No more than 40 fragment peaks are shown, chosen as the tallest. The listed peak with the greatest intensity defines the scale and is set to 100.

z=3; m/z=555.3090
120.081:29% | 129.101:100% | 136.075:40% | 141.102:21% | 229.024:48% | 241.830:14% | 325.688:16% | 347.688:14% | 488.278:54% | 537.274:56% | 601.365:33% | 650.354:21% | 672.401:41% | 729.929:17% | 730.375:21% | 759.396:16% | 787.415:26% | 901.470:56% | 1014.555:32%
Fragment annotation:
- y4, 488.278
- y5, 601.365
- y6, 672.401
- y8, 901.470
- y9, 1014.555
- b5, 537.274
- b6, 650.354
- b6^2, 325.688
- y14-H2O^2, 759.396
Candidate sequences:
- KEAAHLLNDALAIRE (0.90)
Mods: none
Calculated monoisotopic mass: 1662.9053 Da
Bond coverage: 6 of 14
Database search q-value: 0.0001
Protein: Kinesin light chain 2 (KLC2, Q9H0B6)
Residues the ladder does not order: K1-H5, N8-D9, A12-E15

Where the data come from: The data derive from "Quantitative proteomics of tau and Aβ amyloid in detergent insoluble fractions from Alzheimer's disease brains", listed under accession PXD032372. The origin of the sample is Homo sapiens. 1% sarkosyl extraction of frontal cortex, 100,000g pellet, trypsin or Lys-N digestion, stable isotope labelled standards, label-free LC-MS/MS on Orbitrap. Sample conditions: material: frontal cortex; clinical group: Alzheimer's disease. Proteolysis was carried out with Lys-N. The instrument was Orbitrap Eclipse, and the fragmentation method was HCD.